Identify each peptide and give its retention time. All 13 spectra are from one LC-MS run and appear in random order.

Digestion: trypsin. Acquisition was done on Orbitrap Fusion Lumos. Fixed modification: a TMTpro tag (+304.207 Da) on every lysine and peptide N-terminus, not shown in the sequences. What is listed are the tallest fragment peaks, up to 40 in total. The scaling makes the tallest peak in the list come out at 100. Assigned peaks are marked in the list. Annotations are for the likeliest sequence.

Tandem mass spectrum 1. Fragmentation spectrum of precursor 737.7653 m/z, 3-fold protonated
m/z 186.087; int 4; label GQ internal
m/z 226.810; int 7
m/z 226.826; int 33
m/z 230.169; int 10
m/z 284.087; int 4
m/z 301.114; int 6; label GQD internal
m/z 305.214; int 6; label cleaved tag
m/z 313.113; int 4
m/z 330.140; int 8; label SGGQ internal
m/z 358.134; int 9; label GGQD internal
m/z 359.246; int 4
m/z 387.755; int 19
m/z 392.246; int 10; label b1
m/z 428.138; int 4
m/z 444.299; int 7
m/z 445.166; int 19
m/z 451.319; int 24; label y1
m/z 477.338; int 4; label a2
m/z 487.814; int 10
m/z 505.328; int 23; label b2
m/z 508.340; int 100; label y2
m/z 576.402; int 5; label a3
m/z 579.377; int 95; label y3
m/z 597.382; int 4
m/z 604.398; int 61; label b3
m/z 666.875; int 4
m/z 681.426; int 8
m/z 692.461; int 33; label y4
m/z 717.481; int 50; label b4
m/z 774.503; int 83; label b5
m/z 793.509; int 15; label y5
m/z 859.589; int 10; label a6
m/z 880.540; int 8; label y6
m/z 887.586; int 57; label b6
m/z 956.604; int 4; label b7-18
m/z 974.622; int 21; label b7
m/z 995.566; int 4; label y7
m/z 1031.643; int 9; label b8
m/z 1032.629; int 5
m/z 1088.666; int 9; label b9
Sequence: SLVLGISGGQDSTLAGK - near certain
Eluted at 76.0 min

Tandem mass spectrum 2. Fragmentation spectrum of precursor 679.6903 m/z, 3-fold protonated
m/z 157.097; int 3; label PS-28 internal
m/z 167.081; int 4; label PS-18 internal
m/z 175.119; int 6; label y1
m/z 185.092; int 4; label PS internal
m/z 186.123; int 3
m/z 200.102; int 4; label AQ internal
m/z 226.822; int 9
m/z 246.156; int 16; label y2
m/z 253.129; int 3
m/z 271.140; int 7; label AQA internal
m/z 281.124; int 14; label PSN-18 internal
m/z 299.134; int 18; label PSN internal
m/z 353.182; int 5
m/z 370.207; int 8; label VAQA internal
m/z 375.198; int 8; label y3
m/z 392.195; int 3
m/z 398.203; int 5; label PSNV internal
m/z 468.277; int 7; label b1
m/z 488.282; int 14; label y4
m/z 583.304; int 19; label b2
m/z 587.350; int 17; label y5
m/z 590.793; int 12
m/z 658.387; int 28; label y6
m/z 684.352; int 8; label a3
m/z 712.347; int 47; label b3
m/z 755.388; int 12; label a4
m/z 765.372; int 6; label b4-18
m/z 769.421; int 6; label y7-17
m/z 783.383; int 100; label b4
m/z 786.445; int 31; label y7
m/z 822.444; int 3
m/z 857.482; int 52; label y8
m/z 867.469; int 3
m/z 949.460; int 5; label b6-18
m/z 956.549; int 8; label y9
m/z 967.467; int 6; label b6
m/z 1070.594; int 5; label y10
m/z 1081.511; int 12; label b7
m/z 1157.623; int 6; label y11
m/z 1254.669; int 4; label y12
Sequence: YDEAPSNVAQAVIEAR - near certain
Eluted at 71.7 min

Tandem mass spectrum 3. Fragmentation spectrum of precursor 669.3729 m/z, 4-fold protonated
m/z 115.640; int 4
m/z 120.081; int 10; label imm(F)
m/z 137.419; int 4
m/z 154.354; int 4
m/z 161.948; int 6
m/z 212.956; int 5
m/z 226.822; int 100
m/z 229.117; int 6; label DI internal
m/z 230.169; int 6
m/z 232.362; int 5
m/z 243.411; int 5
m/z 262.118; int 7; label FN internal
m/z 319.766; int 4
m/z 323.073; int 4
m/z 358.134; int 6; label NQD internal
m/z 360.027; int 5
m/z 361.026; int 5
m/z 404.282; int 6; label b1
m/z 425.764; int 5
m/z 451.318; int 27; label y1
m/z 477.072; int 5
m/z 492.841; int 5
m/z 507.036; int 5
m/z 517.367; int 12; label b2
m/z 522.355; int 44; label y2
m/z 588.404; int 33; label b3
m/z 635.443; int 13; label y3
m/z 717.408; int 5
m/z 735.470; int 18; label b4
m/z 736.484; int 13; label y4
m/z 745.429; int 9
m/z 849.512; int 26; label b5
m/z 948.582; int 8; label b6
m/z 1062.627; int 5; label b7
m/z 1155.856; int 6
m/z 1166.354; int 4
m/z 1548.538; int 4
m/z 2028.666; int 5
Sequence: VIAFNVNQDISSSMQTLAK - near certain
Eluted at 86.9 min

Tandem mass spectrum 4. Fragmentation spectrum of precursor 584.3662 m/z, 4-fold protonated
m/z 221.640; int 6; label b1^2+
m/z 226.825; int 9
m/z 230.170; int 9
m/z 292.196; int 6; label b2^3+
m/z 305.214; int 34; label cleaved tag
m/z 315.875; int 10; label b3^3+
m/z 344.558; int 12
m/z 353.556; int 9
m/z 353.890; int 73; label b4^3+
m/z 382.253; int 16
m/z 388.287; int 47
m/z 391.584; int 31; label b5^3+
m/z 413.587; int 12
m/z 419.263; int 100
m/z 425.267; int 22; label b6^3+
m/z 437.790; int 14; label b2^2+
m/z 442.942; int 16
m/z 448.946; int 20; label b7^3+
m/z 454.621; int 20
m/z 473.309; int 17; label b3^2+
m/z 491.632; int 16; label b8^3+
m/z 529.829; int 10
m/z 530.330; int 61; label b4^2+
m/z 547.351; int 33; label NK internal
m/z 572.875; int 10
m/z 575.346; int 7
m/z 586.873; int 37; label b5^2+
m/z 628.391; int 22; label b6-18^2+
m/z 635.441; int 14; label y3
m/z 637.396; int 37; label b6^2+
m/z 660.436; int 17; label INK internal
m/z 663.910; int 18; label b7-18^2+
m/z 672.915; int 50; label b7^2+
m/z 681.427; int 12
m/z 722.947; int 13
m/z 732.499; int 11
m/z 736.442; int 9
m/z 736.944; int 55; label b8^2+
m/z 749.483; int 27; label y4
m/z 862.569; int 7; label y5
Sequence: HKANLTAQINKLA - near certain
Eluted at 59.0 min

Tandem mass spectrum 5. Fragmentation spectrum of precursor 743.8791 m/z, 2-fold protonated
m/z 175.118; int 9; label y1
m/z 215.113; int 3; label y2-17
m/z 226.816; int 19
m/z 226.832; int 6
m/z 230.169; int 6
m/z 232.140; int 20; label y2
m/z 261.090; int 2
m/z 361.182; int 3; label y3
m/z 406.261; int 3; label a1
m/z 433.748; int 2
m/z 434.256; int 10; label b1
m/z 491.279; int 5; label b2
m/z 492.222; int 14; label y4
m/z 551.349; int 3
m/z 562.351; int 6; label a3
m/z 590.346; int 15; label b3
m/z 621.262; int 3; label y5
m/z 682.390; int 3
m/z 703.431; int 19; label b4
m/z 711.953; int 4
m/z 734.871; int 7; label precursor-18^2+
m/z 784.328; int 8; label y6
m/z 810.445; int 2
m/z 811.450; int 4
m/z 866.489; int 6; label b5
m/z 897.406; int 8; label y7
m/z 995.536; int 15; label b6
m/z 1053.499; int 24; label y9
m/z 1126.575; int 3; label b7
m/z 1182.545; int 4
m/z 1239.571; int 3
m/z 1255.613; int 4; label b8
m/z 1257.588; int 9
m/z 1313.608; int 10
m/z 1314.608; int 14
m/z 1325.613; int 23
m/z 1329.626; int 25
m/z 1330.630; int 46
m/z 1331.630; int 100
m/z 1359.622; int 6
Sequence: EGVLYEMEGR - near certain
Eluted at 64.6 min

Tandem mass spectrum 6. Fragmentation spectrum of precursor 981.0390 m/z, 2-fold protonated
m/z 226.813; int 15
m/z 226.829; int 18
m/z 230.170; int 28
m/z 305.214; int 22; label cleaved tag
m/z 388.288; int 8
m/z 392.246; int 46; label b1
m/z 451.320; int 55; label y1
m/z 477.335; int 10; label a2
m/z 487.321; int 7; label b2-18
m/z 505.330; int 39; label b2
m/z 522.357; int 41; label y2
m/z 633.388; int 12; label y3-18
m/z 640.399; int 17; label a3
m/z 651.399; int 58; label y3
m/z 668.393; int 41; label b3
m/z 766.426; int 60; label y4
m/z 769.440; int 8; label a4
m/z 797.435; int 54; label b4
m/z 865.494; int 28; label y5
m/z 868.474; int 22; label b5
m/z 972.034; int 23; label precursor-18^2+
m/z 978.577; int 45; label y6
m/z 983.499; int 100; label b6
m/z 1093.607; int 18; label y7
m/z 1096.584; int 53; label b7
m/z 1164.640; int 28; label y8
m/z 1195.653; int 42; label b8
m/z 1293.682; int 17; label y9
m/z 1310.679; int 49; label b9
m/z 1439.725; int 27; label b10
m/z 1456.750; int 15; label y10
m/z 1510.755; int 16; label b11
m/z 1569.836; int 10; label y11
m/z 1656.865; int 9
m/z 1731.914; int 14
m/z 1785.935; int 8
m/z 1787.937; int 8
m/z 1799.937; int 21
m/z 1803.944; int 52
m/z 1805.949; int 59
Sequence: SLYEADLVDEAK - near certain
Eluted at 70.7 min

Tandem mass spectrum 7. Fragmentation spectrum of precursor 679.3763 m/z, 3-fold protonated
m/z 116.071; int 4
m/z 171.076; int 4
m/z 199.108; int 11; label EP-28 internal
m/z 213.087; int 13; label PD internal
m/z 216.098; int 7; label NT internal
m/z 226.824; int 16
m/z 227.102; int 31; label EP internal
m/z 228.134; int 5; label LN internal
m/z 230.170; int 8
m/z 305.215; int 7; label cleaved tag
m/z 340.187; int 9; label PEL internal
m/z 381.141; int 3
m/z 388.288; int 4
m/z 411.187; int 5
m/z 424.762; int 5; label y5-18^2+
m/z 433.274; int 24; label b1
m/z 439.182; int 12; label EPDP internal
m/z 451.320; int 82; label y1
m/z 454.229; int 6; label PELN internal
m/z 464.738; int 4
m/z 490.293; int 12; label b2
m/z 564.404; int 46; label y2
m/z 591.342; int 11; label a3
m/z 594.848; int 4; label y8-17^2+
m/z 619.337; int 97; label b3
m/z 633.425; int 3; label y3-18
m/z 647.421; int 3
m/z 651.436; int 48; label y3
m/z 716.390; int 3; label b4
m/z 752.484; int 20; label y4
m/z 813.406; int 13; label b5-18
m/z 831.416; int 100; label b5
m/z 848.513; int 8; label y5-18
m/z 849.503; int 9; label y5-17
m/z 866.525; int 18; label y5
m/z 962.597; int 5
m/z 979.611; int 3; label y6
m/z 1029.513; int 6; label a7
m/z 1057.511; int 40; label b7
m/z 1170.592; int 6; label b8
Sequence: QGEPDPELNTSLK - near certain
Eluted at 58.1 min

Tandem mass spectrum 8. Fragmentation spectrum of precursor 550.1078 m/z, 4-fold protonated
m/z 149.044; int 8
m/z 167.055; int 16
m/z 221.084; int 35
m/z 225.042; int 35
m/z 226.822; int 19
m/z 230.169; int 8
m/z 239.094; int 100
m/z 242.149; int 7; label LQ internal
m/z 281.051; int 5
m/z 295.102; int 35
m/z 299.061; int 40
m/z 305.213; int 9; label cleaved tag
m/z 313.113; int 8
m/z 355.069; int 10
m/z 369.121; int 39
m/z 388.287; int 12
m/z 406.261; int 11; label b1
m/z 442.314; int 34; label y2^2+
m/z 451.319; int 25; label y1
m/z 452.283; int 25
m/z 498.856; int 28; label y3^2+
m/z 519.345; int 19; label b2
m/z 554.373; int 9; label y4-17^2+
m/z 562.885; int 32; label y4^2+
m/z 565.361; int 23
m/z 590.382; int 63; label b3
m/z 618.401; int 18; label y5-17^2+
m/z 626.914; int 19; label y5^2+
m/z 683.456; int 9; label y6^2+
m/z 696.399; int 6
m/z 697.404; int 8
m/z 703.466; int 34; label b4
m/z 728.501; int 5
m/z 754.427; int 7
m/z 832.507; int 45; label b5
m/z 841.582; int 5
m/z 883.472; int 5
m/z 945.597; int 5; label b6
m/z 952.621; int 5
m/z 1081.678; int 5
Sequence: TIALELQQLKK - near certain
Eluted at 79.3 min

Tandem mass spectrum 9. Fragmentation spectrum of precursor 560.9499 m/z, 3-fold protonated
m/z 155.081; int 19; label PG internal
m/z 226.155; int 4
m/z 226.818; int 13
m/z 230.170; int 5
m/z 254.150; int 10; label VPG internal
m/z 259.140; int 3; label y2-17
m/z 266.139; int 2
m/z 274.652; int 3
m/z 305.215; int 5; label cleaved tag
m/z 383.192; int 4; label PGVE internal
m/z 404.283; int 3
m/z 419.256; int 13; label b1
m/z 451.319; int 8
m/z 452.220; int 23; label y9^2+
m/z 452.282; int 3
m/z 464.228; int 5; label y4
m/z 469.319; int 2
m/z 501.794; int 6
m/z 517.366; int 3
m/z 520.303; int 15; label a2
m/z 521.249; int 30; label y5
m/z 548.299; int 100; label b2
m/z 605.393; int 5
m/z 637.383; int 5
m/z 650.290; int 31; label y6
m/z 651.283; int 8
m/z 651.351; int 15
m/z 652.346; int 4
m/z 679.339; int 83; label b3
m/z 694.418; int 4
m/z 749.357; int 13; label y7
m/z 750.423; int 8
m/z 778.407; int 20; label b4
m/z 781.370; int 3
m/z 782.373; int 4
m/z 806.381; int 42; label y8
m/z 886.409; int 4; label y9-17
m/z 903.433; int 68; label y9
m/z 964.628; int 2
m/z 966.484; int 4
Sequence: NEMVPGVEGGMTR - near certain
Eluted at 55.3 min

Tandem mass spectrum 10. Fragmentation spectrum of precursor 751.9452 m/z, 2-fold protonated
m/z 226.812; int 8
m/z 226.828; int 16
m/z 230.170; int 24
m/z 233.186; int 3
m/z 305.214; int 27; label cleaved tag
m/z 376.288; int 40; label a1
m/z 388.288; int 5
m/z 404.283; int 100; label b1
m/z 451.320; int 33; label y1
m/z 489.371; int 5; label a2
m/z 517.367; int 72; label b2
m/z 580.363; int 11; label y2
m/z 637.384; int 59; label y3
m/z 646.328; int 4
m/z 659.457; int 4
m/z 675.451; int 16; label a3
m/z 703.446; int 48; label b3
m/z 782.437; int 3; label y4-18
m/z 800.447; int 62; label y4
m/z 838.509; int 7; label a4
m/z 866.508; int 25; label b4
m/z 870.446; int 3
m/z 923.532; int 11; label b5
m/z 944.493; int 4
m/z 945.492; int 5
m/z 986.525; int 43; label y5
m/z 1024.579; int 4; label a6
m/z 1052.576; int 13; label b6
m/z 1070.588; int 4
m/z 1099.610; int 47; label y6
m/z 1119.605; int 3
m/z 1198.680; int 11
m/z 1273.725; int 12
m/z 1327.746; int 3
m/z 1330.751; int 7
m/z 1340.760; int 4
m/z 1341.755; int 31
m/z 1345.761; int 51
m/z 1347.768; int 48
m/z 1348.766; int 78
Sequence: VLWYGEK - near certain
Eluted at 74.4 min

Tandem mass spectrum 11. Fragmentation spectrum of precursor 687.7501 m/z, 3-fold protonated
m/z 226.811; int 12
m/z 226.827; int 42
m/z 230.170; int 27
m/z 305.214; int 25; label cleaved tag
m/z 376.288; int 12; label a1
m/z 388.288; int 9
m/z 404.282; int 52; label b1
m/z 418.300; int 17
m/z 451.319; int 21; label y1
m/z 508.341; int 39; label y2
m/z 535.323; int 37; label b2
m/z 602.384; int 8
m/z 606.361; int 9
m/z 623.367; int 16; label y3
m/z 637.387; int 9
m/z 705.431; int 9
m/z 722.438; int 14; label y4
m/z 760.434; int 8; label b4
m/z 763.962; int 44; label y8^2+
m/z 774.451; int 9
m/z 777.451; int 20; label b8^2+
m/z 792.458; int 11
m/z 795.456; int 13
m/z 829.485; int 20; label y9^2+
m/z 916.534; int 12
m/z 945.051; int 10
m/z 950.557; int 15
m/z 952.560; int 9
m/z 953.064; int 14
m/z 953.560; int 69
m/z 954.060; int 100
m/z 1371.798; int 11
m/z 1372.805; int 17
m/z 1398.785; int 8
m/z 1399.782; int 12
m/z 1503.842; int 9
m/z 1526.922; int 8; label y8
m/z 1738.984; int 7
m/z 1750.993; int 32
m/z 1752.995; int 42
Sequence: VMPQFKVDGK - near certain
Another precursor seems to contribute: VAMVSMTGSVSAGEK/3 at m/z 688.04, with b3 606.361; y3 637.387; b4 705.431; b5 792.458; y5 795.456
Eluted at 67.6 min

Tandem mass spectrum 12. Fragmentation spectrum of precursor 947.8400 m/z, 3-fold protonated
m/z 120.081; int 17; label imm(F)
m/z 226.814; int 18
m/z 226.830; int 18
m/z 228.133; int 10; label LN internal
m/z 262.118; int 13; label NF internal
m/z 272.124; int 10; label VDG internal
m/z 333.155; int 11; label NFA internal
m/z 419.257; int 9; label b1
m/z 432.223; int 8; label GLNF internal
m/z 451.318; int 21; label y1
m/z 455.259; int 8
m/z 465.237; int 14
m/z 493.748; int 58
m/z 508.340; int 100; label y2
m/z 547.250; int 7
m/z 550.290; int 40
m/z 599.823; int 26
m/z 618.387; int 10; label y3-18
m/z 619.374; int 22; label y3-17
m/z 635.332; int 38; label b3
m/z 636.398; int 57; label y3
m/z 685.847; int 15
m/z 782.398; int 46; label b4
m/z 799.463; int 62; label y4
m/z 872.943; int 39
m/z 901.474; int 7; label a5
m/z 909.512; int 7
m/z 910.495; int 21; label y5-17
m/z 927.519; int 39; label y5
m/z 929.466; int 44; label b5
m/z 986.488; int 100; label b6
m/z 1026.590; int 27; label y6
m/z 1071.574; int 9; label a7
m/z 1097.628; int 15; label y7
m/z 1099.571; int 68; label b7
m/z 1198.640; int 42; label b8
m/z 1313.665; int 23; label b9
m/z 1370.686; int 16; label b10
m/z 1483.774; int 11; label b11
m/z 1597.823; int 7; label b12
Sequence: NTDFFGLVDGLNFAVQYQGK - near certain
Eluted at 92.8 min

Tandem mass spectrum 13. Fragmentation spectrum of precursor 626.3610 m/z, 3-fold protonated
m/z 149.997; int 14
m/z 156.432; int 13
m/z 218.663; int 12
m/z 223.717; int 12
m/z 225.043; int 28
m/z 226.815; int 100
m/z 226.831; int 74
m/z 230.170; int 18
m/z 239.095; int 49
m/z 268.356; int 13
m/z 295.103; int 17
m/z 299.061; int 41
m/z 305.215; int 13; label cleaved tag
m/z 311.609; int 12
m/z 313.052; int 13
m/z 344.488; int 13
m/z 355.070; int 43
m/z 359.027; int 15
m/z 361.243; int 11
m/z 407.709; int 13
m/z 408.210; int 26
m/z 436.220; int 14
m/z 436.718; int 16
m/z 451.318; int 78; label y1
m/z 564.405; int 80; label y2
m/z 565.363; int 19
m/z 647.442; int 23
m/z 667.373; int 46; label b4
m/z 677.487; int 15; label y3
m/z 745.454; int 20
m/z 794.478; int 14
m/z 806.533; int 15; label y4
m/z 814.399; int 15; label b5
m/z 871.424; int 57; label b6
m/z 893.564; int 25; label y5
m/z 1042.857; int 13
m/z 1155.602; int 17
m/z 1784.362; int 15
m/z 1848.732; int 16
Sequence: GFTGM[Oxidation]GLSELLK - near certain
Eluted at 83.8 min